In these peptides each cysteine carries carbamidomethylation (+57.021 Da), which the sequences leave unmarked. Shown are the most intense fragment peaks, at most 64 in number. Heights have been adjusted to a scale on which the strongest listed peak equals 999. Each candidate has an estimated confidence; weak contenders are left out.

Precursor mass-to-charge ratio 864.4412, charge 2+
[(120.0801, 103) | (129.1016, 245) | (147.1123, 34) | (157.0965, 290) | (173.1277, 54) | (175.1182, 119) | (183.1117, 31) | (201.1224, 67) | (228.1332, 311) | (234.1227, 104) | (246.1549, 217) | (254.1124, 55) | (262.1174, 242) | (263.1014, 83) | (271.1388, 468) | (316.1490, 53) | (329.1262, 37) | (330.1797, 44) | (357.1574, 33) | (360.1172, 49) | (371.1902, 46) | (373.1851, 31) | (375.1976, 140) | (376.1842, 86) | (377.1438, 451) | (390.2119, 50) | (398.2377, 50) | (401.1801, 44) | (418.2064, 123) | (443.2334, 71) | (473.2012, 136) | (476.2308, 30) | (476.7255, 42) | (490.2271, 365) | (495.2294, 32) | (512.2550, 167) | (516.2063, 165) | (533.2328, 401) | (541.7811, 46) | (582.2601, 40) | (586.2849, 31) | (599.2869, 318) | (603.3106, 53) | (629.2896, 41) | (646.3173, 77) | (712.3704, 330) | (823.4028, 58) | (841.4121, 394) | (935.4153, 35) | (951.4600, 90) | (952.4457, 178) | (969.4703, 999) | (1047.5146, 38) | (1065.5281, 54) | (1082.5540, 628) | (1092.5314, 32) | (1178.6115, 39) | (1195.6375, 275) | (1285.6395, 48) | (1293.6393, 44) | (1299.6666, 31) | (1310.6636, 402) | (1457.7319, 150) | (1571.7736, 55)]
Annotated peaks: 120.08 imm(F) | 129.10 a1 | 157.10 b1 | 173.13 LS-CO internal | 175.12 y1 | 183.11 LS-H2O internal | 201.12 LS internal | 234.12 NF-CO internal | 246.15 y2 | 254.11 b2-NH3 | 262.12 NF internal | 263.10 FD internal | 271.14 b2 | 371.19 IQE internal | 375.20 y3 | 376.18 FDL internal | 377.14 NFD internal | 390.21 a3 | 401.18 b3-NH3 | 418.21 b3 | 476.23 y8-H2O++ | 476.73 y8-NH3++ | 490.23 NFDL internal | 495.23 y4-NH3 | 512.26 y4 | 516.21 b4-NH3 | 533.23 b4 | 541.78 y9++ | 582.26 y5-NH3 | 599.29 y5 | 629.29 b5-NH3 | 646.32 b5 | 712.37 y6 | 823.40 y7-H2O | 841.41 y7 | 951.46 y8-H2O | 952.45 y8-NH3 | 969.47 y8 | 1065.53 y9-NH3 | 1082.55 y9 | 1178.61 y10-NH3 | 1195.64 y10 | 1293.64 y11-NH3 | 1310.66 y11 | 1457.73 y12 | 1571.77 y13
Rank 1: [+43.0058]-LNFDLIQELSHEAR
Posterior probability: 99%
PTMs: carbamylation on the N-terminus; Elemental formula: C75H118N22O25; Theoretical neutral mass: 1726.8638 Da; Precursor error: +2.3 ppm; Share of listed intensity explained: 88%; Protein: Myosin-binding protein C, cardiac-type (MYBPC3, Q14896); Protein positions: 821-834; Protein's organism: Homo sapiens; Measured neutral mass: 1726.868 Da; Order taken from the database: none

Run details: Source organism: Homo sapiens. Conditions of this sample: clinical group: histologically normal; time: fetal; material: heart; extract: basic reversed-phase peptide fractionation; method: basic reversed-phase fractionation, LTQ Orbitrap Elite; fraction: 29. The digest was prepared with trypsin. The fragmentation method was HCD.